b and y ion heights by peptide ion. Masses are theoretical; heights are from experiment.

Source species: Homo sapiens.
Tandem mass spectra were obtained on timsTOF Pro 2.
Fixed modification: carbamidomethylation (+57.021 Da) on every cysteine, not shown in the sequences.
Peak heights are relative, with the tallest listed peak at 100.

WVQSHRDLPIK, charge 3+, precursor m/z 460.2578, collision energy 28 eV
260.197		63.1 <y2>
357.250		43.5 <y3>
439.764		78.6 <y7^2>
455.220		69.6 <b7^2>
470.334		64.9 <y4>
483.280		61.3 <y8^2>
501.246		53.0 <b4>
511.762		56.0 <b8^2>
547.309		86.9 <y9^2>
560.288		54.2 <b9^2>
596.844		100.0 <y10^2>
616.830		84.5 <b10^2>
741.462		16.7 <y6>
878.521		57.1 <y7>
909.433		21.4 <b7>
965.553		38.1 <y8>
1022.517		6.5 <b8>
1093.611		26.2 <y9>

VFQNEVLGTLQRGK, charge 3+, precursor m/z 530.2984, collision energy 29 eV
360.235		49.8 <y3>
488.294		53.1 <y4>
601.378		35.3 <y5>
607.846		46.4 <y11^2>
618.288		47.8 <b5>
671.875		100.0 <y12^2>
702.426		50.2 <y6>
745.410		45.4 <y13^2>
759.447		50.7 <y7>
830.441		59.4 <b7>
872.531		49.8 <y8>
971.600		46.4 <y9>
1100.642		31.9 <y10>
1214.685		45.4 <y11>

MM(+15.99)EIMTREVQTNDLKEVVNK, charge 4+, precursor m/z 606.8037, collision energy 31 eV
261.156		61.5 <y2>
360.224		87.0 <y3>
408.126		40.1 <b3>
415.261		69.8 <y7^2>
459.293		51.0 <y4>
521.210		52.6 <b4>
529.796		64.1 <y9^2>
569.259		59.4 <b9^2>
580.320		62.5 <y10^2>
588.335		22.9 <y5>
644.349		68.2 <y11^2>
716.430		100.0 <y6>
758.404		38.0 <y13^2>
829.514		19.8 <y7>
836.455		62.0 <y14^2>
886.979		49.0 <y15^2>
944.541		14.6 <y8>
952.499		52.6 <y16^2>
983.458		47.9 <b16^2>
1009.041		62.0 <y17^2>
1038.442		21.4 <b8>
1058.584		58.8 <y9>
1073.562		59.9 <y18^2>
1137.510		29.2 <b9>
1265.569		5.7 <b10>

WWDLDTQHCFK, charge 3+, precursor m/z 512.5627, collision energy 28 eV
294.181		42.9 <y2>
410.692		44.6 <y6^2>
454.212		20.5 <y3>
468.206		41.9 <y7^2>
524.748		100.0 <y8^2>
582.261		53.5 <y9^2>
591.271		30.0 <y4>
675.301		38.9 <y10^2>
695.288		28.7 <b10^2>
719.329		37.0 <y5>
820.377		31.7 <y6>
935.404		14.5 <y7>
1048.488		19.5 <y8>
1163.515		24.8 <y9>

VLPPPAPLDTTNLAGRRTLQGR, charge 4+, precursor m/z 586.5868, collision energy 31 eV
407.265		47.9 <b4>
575.355		65.8 <b6>
672.408		44.3 <b7>
722.411		43.8 <y13^2>
730.432		37.9 <y6>
779.924		100.0 <y14^2>
785.492		39.7 <b8>
807.454		29.7 <b16^2>
836.466		40.6 <y15^2>
884.992		51.6 <y16^2>
885.505		84.0 <b17^2>
886.533		32.9 <y7>
900.519		33.8 <b9>

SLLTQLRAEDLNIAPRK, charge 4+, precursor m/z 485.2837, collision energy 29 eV
471.304		61.2 <y4>
584.388		20.4 <y5>
698.407		86.2 <y12^2>
698.431		64.5 <y6>
762.436		100.0 <y13^2>
811.515		65.8 <y7>
812.960		80.9 <y14^2>
883.536		37.5 <b8>
926.542		31.6 <y8>
1127.605		22.4 <b10>

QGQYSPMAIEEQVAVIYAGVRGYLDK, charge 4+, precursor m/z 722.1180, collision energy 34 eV
262.140		49.4 <y2>
314.146		68.9 <b3>
454.253		48.6 <y8^2>
477.209		41.5 <b4>
489.772		43.6 <y9^2>
564.241		36.9 <b5>
571.304		60.2 <y10^2>
595.309		54.8 <y5>
627.846		44.4 <y11^2>
661.294		74.7 <b6>
677.380		66.8 <y12^2>
712.898		100.0 <y13^2>
762.433		37.8 <y14^2>
792.334		36.1 <b7>
826.462		50.2 <y15^2>
863.372		28.2 <b8>
890.983		51.5 <y16^2>
907.500		33.2 <y8>
955.505		49.8 <y17^2>
976.456		45.7 <b9>
978.537		40.3 <y9>
1012.047		43.6 <y18^2>
1105.498		14.9 <b10>
1141.600		24.9 <y10>
1234.541		47.3 <b11>
1254.684		38.2 <y11>
1353.753		11.2 <y12>
1362.599		16.2 <b12>

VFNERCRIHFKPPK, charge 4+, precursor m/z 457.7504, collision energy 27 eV
244.166		84.4 <y2>
341.218		54.8 <y3>
469.313		100.0 <y4>
481.735		69.6 <b7^2>
538.277		34.8 <b8^2>
591.832		76.3 <y9^2>
606.806		76.3 <b9^2>
680.341		54.8 <b10^2>
744.388		83.0 <b11^2>

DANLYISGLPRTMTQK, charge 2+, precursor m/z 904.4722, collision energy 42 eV
301.114		68.4 <b3>
414.198		33.5 <b4>
577.262		59.2 <b5>
690.346		47.4 <b6>
777.378		41.5 <b7>
834.399		34.9 <b8>
861.461		100.0 <y7>
947.483		34.9 <b9>
974.545		42.1 <y8>
1031.567		47.4 <y9>
1118.599		59.2 <y10>
1231.683		48.7 <y11>
1394.746		38.8 <y12>
1432.725		38.8 <b13>